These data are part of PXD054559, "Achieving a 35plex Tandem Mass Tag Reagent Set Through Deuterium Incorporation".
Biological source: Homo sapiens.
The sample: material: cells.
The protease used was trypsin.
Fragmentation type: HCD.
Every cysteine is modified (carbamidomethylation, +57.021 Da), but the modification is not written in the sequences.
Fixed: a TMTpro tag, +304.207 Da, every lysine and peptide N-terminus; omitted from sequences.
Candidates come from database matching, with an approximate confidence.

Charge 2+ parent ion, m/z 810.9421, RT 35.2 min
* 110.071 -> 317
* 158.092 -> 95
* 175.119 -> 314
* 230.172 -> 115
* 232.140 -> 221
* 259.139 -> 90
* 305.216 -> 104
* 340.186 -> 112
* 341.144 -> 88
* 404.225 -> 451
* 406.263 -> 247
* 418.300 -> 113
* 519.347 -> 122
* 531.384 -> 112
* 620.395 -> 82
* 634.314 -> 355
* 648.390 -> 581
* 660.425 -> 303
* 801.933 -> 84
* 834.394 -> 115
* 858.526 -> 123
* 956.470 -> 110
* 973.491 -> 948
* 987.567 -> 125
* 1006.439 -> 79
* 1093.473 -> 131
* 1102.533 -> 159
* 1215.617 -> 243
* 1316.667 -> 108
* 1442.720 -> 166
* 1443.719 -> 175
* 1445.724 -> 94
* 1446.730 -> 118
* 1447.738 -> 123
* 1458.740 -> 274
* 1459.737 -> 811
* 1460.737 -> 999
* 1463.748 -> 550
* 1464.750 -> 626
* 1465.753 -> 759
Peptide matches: {"TLEPLETEGATR": "99%"}
Mods: only the fixed ones | Chemical formula: C63[13C]7H118N16[15N]2O25 | Theoretical neutral mass: 1619.8691 Da | Error: +0.3 ppm | Matched intensity: 40% | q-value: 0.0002 | Taxon: Homo sapiens | Neutral mass: 1619.870 Da | Order taken from the database: P4-L5, T7-E8, G9-T11
Assignments:
158.09	y1-NH3
175.12	y1
259.14	y2-NH3
305.22	intact tag
340.19	internal LEP
404.23	y4
406.26	b1
519.35	b2
620.40	a3
634.31	y6
648.39	b3
801.93	parent-H2O++
858.53	b5
956.47	y9-NH3
973.49	y9
987.57	b6
1102.53	y10
1215.62	y11
Probable co-eluting peptide: IIEPNEVTHSGDTGVETDGR (3+), giving y2 232.14, b2 531.38, b3 660.43, y8 834.39, y10 1006.44, y11 1093.47